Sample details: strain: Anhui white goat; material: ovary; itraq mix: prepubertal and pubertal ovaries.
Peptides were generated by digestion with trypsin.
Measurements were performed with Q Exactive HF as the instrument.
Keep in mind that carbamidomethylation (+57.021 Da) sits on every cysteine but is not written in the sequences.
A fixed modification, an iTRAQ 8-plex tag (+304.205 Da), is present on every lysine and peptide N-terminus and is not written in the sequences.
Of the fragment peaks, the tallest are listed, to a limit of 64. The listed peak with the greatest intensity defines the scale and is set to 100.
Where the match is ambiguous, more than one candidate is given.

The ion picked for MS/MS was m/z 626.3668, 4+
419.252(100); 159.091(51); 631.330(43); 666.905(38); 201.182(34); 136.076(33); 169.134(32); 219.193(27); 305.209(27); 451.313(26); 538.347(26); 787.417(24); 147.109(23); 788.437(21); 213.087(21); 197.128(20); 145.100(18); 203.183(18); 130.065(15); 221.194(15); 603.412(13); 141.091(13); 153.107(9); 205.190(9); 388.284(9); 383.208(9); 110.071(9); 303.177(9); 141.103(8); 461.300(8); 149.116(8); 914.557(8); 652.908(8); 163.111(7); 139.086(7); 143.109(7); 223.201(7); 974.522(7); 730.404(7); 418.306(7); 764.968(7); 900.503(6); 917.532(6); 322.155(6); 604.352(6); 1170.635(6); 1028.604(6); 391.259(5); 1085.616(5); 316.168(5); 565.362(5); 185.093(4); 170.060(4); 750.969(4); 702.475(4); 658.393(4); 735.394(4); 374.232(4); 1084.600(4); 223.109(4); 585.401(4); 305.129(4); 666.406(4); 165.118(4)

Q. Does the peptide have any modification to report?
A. No, none to report.

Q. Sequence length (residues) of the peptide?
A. 14 residues in total.

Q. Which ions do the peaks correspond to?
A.
419.252  b1+
159.091  imm W
631.330  b3+
666.905  b7++
136.076  imm Y
169.134  internal-PV-CO
305.209  intact tag
451.313  y1+
538.347  y2+
787.417  b5+
788.437  y4+
213.087  internal-PD
197.128  internal-PV
603.412  internal-GLK
383.208  internal-PVW
914.557  internal-PDVGLK
974.522  y5+
730.404  b4+
764.968  b9++
900.503  b6+
1170.635  y7+
391.259  a1+
185.093  internal-PD-CO
702.475  internal-VGLK
658.393  b7-NH3++

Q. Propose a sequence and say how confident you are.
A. NPDVGLKPVWYSSK
Probability correct: 99%
Alternative assignments: none

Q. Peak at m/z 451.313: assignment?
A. It is y1+ at m/z 451.313: the last residue (K), charge 1+.

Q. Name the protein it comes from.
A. Bifunctional glutamate/proline--tRNA ligase (EPRS1, A0A452FIH7), residues 543 to 556.

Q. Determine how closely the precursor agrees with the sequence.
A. m/z calculated: 626.3675. Resulting error: -1.2 ppm.